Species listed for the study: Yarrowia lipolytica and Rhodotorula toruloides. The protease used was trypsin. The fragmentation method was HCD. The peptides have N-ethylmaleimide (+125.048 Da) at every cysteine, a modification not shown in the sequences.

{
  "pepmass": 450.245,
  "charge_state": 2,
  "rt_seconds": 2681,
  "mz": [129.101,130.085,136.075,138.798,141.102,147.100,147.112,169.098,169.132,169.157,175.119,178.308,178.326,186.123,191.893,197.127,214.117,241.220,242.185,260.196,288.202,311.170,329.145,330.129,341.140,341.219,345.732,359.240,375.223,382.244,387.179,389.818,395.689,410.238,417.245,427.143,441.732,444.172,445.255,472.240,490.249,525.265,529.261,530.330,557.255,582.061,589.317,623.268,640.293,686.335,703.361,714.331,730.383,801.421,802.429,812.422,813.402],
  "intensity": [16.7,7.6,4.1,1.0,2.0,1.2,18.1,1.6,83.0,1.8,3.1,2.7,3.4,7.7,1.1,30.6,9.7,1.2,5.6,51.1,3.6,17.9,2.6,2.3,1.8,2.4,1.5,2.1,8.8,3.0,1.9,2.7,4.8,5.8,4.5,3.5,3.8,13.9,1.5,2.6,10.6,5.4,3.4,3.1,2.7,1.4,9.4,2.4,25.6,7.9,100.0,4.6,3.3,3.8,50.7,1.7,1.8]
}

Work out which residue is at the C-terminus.
K = lysine.

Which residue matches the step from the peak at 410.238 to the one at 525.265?
Between the peaks lies a gap of 115.027, matching aspartate (D), for which the residue mass is 115.027.

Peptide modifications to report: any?
No modification to report.

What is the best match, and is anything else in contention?
1. PVNVDDLK [99%]

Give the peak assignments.
* 147.112 = y1 +K
* 260.196 = y2 +L
* 375.223 = y3 +D
* 490.249 = y4 +D
* 589.317 = y5 +V
* 703.361 = y6 +N
* 802.429 = y7 +V
* 197.127 = b2 +PV
* 311.170 = b3 +N
* 410.238 = b4 +V
* 525.265 = b5 +D
* 640.293 = b6 +D
* 129.101 = y1-H2O
* 130.085 = y1-NH3
* 242.185 = y2-H2O
* 472.240 = y4-H2O
* 686.335 = y6-NH3
* 623.268 = b6-NH3
* 169.132 = a2
* 382.244 = a4
* 441.732 = prec-NH3++
* 186.123 = int. VN-CO
* 214.117 = int. VN
* 329.145 = int. NVD
* 330.129 = int. VDD
* 444.172 = int. NVDD

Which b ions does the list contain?
b2, b3, b4, b5 and b6.

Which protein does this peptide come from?
cysteine desulfurase (FGENESH: predicted gene_4.213, A0A0K3CHA4, Rhodotorula toruloides), residues 309 to 316.

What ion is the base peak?
The peak at m/z 703.361 is y6: the last 6 residues (NVDDLK), charge 1+.

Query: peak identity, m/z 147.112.
At m/z 147.112: y1, corresponding to the last residue (K), charge 1+.